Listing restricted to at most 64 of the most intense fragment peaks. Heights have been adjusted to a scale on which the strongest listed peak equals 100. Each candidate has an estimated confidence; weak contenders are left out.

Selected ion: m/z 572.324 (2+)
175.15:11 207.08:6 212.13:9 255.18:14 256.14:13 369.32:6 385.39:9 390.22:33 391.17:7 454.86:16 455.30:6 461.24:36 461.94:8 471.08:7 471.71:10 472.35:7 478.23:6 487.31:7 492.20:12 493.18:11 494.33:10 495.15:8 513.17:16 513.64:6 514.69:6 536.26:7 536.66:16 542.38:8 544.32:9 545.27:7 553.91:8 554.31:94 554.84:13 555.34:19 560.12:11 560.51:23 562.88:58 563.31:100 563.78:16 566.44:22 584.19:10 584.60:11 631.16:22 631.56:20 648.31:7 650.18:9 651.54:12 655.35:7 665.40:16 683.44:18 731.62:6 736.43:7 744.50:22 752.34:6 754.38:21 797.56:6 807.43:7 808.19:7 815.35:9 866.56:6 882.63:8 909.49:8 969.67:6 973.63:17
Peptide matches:
#1 AVGTALAVAQSR	0.99
Molecular formula: C48H86N16O16
Theoretical neutral mass: 1142.6408 Da
Backbone bonds with an ion: 9 of 11
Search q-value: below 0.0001
Taxon: Prymnesium parvum
Residues the ladder does not order: A1-V2, G3-T4
Fragment matches:
175.15	y1
390.22	y3
461.24	y4
560.51	y5
631.16	y6
744.50	y7
815.35	y8
973.63	y10
487.31	y10++
513.17	b6
584.19	b7
683.44	b8
754.38	b9
882.63	b10
969.67	b11
542.38	y5-H2O
797.56	y8-H2O
566.44	b7-H2O
665.40	b8-H2O
736.43	b9-H2O
655.35	a8
563.31	prec-H2O++
391.17	y3 iso1

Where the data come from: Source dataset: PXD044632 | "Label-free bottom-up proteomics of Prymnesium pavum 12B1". The sample was obtained from Prymnesium parvum. The sample: strain: 12B1; material: lyophilized cell pellet; extract: tryptic peptides (urea/SDS lysate). The digest was prepared with trypsin. Acquisition: CID on Orbitrap Fusion. Fragment m/z values are accurate only to about 0.5.